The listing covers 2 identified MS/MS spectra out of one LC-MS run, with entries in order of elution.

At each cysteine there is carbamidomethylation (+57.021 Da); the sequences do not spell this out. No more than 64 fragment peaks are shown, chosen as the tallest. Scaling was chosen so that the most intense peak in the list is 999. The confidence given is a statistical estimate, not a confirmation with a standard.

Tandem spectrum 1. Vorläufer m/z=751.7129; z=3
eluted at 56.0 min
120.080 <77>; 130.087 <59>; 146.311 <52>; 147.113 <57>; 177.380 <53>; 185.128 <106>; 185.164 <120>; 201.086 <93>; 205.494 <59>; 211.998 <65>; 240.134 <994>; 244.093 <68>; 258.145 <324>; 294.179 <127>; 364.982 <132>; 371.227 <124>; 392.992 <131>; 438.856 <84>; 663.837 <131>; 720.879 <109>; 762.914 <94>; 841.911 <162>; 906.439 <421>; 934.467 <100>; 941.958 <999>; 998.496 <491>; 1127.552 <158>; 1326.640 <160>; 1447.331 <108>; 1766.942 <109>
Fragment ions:
mz,ion
120.080,immonium F
130.087,y1-NH3
147.113,y1
185.128,internal LA
201.086,internal AE
240.134,b3-H2O
244.093,internal DQ
258.145,b3
294.179,y2
371.227,b4
663.837,y11^2
841.911,y14^2
906.439,y15^2
941.958,y16^2
998.496,b10
1127.552,y9
1326.640,y11
Proposed peptide: GTVLAEDQLAQMSKQLDMFK 90%
Bonds covered: 9 of 19
Stretches of unproven order: G1-V3, D7-L9, M12-M18

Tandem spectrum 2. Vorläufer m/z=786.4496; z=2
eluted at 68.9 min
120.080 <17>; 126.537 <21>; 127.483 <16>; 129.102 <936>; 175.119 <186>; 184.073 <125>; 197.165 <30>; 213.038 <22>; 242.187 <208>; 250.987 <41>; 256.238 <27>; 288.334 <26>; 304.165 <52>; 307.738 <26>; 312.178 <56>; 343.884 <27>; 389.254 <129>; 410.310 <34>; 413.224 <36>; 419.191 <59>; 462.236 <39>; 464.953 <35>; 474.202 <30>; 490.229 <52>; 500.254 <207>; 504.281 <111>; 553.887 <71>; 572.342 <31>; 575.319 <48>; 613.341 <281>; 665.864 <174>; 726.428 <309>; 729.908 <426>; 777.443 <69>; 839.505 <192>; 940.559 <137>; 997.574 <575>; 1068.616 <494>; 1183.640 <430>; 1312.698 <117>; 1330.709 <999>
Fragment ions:
mz,ion
120.080,immonium F
175.119,y1
242.187,b2
312.178,y2
389.254,b3
413.224,y3
462.236,internal KFDA
500.254,y4
504.281,b4
575.319,b5
613.341,y5
665.864,y12^2
726.428,y6
729.908,y13^2
777.443,parent-H2O^2
839.505,y7
940.559,y8
997.574,y9
1068.616,y10
1183.640,y11
1312.698,y12-H2O
1330.709,y12
Proposed peptide: IKFDAGTLLLSTHR 99%
Bonds covered: 13 of 13
Stretches of unproven order: none

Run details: Sample: Homo sapiens. The protease used was trypsin. Peptides were fragmented with HCD.